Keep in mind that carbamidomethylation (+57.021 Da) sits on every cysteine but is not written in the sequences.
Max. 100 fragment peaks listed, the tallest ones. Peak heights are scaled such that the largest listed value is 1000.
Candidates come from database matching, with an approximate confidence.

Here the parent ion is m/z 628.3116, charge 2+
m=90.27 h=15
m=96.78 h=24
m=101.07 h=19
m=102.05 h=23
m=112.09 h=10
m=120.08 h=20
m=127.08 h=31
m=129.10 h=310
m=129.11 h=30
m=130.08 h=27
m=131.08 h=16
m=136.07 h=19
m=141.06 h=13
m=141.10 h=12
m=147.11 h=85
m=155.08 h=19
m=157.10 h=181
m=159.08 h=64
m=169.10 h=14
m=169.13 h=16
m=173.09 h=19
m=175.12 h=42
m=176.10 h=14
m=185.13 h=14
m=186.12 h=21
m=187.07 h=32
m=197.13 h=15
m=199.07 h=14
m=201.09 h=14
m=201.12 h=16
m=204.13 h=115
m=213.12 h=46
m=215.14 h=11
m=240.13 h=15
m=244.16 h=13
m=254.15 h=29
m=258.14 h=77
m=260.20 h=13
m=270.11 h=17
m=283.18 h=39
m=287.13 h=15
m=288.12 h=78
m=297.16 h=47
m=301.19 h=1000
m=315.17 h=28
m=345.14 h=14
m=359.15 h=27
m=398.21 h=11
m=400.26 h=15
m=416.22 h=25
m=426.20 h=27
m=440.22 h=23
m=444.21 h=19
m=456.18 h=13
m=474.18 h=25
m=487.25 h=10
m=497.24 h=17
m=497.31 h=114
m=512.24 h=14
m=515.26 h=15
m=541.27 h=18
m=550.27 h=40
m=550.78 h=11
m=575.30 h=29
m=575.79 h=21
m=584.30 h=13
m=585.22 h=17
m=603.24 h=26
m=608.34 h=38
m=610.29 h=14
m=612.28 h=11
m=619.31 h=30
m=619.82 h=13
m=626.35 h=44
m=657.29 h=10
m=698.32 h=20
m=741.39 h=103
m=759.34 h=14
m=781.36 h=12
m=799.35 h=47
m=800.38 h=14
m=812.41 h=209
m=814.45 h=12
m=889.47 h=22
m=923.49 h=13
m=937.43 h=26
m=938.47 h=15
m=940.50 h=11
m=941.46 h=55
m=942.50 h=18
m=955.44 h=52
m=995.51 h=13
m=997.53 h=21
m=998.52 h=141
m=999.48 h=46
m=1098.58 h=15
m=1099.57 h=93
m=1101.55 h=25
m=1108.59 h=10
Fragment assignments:
y1	147.11
y2	204.13
y3	301.19
y4	400.26
y5	497.31
y6	626.35
y8	812.41
y9	941.46
y11^2	550.27
b2	157.10
b3	258.14
b4	315.17
b5	444.21
b10	955.44
y1-NH3	130.08
y2-H2O	186.12
y3-H2O	283.18
y6-H2O	608.34
b3-H2O	240.13
b4-H2O	297.16
b5-H2O	426.20
b10-H2O	937.43
a2	129.10
a5	416.22
precursor-H2O^2	619.31
int TG	159.08
int Q[Deamidated]A-CO	173.09
int GQ[Deamidated]	187.07
int PV	197.13
int Q[Deamidated]A	201.09
int VT	201.12
int VPG	254.15
int TGQ[Deamidated]-H2O	270.11
int TGQ[Deamidated]	288.12
int TGQ[Deamidated]A	359.15
E immonium	102.05
Proposed peptide: GVTGQ[Deamidated]ADEPVPGK
Reliability: high
Precursor error: -0.4 ppm | Intensity explained: 68% | Backbone bonds with an ion: 10 of 12 | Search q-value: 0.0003 | Observed mass: 1254.609 Da

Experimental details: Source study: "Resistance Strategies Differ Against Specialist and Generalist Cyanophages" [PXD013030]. Sample conditions: organism: Synechococcus; treatment: cyanophage infection. Digested with trypsin. Instrument: Q Exactive, HCD.